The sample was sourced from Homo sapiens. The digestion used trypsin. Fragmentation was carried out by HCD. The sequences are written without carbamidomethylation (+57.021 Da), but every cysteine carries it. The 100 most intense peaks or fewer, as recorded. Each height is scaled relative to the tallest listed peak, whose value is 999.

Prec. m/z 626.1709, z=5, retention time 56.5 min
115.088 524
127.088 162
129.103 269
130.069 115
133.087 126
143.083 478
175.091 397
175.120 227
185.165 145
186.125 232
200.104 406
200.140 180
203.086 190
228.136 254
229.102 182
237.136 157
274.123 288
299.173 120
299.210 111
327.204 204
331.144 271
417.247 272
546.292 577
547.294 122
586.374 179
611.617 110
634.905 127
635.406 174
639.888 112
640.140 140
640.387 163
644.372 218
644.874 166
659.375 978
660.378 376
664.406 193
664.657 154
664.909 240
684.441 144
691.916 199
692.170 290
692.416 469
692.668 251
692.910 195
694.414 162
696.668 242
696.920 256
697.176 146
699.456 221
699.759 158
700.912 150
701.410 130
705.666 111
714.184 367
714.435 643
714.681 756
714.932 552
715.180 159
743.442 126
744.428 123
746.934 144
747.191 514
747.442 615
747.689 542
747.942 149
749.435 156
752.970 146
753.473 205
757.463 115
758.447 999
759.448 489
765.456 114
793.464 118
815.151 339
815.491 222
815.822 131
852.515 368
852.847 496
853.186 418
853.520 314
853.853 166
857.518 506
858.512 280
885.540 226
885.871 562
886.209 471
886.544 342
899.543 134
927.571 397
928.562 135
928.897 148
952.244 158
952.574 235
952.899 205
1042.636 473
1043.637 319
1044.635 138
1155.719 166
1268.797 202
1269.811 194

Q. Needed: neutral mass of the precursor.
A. 3125.818 Da, i.e. (m/z − 1.00728) × 5.

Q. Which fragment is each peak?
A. y1+ 175.120 | y3+ 417.247 | y4+ 546.292 | y5+ 659.375 | y6+ 758.447 | y7+ 857.518 | y9+ 1042.636 | y10+ 1155.719 | y11+ 1268.797 | y11++ 634.905 | y12++ 684.441 | y13++ 752.970 | y19+++ 757.463 | y22+++ 852.515 | y23+++ 885.540 | b2+ 143.083 | b3+ 274.123 | a2+ 115.088 | internal AQV 299.173 | internal IGK 299.210 | internal MAQ 331.144 | y4+ M+1 547.294 | y11++ M+1 635.406 | y5+ M+1 660.378 | y13++ M+1 753.473 | y6+ M+1 759.448 | y22+++ M+1 852.847 | y22+++ M+2 853.186 | y22+++ M+3 853.520 | y23+++ M+1 885.871 | y23+++ M+2 886.209 | y23+++ M+3 886.544 | y9+ M+1 1043.637 | y9+ M+2 1044.635 | y11+ M+1 1269.811

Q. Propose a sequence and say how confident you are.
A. AAMAQVIGDRVPKWVHVLIGKVVLELER
Confidence: 99%